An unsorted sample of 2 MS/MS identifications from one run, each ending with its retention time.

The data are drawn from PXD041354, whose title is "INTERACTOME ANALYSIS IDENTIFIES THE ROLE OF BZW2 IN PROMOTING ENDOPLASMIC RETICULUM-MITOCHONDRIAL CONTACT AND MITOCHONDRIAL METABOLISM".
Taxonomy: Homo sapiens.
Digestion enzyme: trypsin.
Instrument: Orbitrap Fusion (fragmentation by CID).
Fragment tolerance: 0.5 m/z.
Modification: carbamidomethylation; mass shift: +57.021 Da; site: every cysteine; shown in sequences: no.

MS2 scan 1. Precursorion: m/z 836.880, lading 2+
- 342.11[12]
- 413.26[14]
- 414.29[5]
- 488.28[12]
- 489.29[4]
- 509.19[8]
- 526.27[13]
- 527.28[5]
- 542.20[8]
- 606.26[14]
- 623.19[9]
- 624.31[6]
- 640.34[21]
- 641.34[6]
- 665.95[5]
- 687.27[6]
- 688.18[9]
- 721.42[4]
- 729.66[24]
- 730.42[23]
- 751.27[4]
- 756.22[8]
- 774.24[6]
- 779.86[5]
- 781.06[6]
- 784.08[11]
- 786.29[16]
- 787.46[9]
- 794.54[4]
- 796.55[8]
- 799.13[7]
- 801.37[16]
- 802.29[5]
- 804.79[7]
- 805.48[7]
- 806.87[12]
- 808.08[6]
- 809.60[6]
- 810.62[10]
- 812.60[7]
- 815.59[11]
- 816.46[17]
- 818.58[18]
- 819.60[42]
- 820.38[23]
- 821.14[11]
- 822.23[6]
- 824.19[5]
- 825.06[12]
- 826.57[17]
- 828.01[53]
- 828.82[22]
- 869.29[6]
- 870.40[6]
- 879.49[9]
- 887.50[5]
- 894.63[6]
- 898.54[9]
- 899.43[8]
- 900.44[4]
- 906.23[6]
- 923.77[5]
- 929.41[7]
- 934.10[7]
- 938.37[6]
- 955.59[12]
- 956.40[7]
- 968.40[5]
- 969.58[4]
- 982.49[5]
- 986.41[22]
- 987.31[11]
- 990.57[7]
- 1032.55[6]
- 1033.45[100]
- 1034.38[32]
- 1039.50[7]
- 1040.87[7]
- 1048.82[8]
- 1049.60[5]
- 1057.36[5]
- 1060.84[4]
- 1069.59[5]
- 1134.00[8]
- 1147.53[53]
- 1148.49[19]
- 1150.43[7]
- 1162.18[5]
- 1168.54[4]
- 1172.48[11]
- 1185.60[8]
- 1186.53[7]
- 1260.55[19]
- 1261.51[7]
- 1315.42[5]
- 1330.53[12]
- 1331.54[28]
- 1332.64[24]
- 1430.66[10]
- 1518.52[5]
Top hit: DVQGTDASLDEELDR(+10)
Match probability: 99%
Other possibilities: none in contention
Fragment annotation:
* 413.26 = y3+
* 414.29 = y3+ isotope
* 542.20 = y4+
* 687.27 = b7+
* 756.22 = b8-H2O+
* 774.24 = b8+
* 786.29 = y6+
* 787.46 = y6+ isotope
* 828.01 = prec-H2O++
* 869.29 = b9-H2O+
* 870.40 = b9-NH3+
* 887.50 = b9+
* 968.40 = y8-H2O+
* 986.41 = y8+
* 987.31 = y8+ isotope
* 1039.50 = y9-H2O+
* 1057.36 = y9+
* 1172.48 = y10+
* 1260.55 = b12+
* 1261.51 = b12+ isotope
* 1330.53 = y12+
RT (min): 43.6

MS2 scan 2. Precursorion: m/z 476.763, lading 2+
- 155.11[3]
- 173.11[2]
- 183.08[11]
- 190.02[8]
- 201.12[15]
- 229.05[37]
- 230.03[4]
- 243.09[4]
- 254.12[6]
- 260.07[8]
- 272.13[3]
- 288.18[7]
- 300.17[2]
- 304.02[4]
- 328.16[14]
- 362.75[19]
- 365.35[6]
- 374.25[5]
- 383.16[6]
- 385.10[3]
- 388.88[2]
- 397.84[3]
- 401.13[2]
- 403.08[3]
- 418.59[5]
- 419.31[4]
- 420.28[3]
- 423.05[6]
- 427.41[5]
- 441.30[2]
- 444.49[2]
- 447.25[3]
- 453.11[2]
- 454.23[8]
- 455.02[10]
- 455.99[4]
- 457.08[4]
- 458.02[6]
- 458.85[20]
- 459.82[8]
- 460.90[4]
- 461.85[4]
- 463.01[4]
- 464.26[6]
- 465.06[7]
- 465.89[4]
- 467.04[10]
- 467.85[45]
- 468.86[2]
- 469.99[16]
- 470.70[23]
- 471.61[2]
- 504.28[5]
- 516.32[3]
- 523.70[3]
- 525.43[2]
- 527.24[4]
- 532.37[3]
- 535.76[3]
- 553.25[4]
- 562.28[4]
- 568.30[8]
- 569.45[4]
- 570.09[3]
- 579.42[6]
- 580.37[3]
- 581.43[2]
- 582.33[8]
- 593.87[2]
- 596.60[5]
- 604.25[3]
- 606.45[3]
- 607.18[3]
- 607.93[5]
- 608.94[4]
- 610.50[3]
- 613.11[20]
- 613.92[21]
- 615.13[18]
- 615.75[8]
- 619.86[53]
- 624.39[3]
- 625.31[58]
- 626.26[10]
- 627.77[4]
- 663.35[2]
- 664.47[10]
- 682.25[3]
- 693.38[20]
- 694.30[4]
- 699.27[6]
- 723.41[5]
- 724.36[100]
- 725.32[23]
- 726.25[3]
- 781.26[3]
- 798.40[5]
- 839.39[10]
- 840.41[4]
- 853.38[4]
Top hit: LDVGNAEVK(+8)
Match probability: 99%
Other possibilities: none in contention
Fragment annotation:
* 155.11 = y1+
* 201.12 = a2+
* 229.05 = b2+
* 254.12 = y2+
* 300.17 = a3+
* 328.16 = b3+
* 362.75 = y7++
* 383.16 = y3+
* 385.10 = b4+
* 454.23 = y4+
* 467.85 = prec-H2O++
* 553.25 = b6-NH3+
* 568.30 = y5+
* 625.31 = y6+
* 626.26 = y6+ isotope
* 682.25 = b7-NH3+
* 699.27 = b7+
* 724.36 = y7+
* 725.32 = y7+ isotope
* 798.40 = b8+
* 839.39 = y8+
* 840.41 = y8+ isotope
RT (min): 16.7